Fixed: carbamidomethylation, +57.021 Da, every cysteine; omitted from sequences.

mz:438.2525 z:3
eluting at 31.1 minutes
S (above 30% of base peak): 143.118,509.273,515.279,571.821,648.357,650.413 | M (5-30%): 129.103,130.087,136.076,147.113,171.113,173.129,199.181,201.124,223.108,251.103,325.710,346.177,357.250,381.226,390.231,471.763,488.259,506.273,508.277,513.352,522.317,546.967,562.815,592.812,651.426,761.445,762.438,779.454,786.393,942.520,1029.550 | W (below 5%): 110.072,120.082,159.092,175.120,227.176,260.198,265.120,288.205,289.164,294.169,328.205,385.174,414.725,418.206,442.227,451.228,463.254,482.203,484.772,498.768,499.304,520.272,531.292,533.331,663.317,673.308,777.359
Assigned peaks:
| m/z | ion |
|---|---|
| 110.07 | immonium H |
| 129.10 | y1-H2O |
| 130.09 | y1-NH3 |
| 136.08 | immonium Y |
| 143.12 | a2 |
| 147.11 | y1 |
| 171.11 | b2 |
| 173.13 | LS-CO internal |
| 199.18 | IL-CO internal |
| 201.12 | LS internal |
| 223.11 | SY-CO internal |
| 227.18 | IL internal |
| 251.10 | SY internal |
| 260.20 | y2 |
| 294.17 | HR internal |
| 325.71 | y5^2 |
| 357.25 | y3 |
| 381.23 | y6-H2O^2 |
| 390.23 | y6^2 |
| 463.25 | y7-NH3^2 |
| 471.76 | y7^2 |
| 506.27 | y8-H2O^2 |
| 513.35 | y4 |
| 515.28 | y8^2 |
| 562.82 | y9-H2O^2 |
| 571.82 | y9^2 |
| 650.41 | y5 |
| 761.45 | y6-H2O |
| 779.45 | y6 |
| 942.52 | y7 |
| 1029.55 | y8 |
Best match: GILSYEHRPLK
Probability correct: 0.99
Could also be: none in contention
Calculated mass: 1311.7299 Da; Precursor mass error: +4.4 ppm; Matched intensity: 72%; Cleavages seen: 9 of 10; From protein: Mediator of RNA polymerase II transcription subunit 12 (MED12, Q93074); Protein positions: 5-15; Taxon: Homo sapiens; Observed mass: 1311.736 Da; Order not fixed by the main ion series: G1-I2

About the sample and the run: The biological material was derived from Homo sapiens. Fragmented by HCD.